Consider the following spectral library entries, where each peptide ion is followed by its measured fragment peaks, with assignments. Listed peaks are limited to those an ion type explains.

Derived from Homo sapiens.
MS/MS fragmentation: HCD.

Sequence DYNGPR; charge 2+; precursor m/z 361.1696
136.0768 24 imm. Y
158.0938 2 y1-NH3
175.1204 13 y1
251.1045 100 a2
255.1467 5 y2-NH3
261.0898 3 b2-H2O
272.1746 6 y2
279.0994 6 b2
312.1689 4 y3-NH3
329.1957 33 y3
426.2127 32 y4-NH3
443.2396 95 y4
589.2779 2 y5-NH3
606.3027 1 y5
Estimated probability: 0.99

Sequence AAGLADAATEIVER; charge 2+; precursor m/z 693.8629
102.0548 28 imm. E
143.0808 19 b2
175.1187 65 y1
200.1025 63 b3
285.1909 49 a4
304.1608 42 y2
313.1873 36 b4
645.3518 17 y5
746.4008 35 y6
817.4377 55 y7
888.4808 45 y8
1003.4993 68 y9
1074.5405 100 y10
Estimated probability: 0.99

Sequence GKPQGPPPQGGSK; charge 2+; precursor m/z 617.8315
129.1024 42 y1-H2O
147.1129 7 y1
186.1238 13 b2
198.1239 12 int. PQ-CO
226.1189 45 int. PQ
234.1445 4 y2
283.1405 17 int. PQG
291.1653 4 y3
348.1884 8 y4
384.2056 6 y8++
394.2071 4 b4-NH3
451.2287 3 b5-NH3
467.7411 12 y10-H2O++
477.2450 4 int. PQGPP
516.2663 7 y11-H2O++
516.7599 19 y11-NH3++
525.2727 99 y11++
573.2986 15 y6
670.3525 29 y7
767.4046 44 y8
806.4112 4 y9-H2O
824.4261 100 y9
935.4578 16 y10-NH3
952.4839 7 y10
1049.5386 31 y11
Estimated probability: 0.99

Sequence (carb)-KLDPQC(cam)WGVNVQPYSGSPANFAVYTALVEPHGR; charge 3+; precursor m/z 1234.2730
257.1970 8 a2
383.1920 28 b3-NH3
400.2180 21 b3
466.2515 100 y4
492.2072 14 int. PYSGS
501.2472 8 int. PANFA
595.2946 72 y5
694.3643 38 y6
728.3180 13 int. PQC(cam)WGV
807.4470 33 y7
878.4872 32 y8
954.4156 17 b7-NH3
971.4360 20 b7
979.5329 61 y9
1110.5070 18 b9-NH3
1117.0547 38 y21++
1117.5551 82 y21++ iso1
1127.5410 15 b9
1142.5917 91 y10
1172.5659 17 y22-NH3++
1241.6660 47 y11
1312.6968 46 y12
1323.6155 19 b11-NH3
1340.6250 14 b11
1451.6643 8 b12-NH3
1459.7587 15 y13
1460.7673 18 y13 iso1
1468.6902 22 b12
1469.6935 30 b12 iso1
1651.2909 13 y30++
1651.7858 30 y30++ iso1
1741.8925 33 y16
Estimated probability: 0.99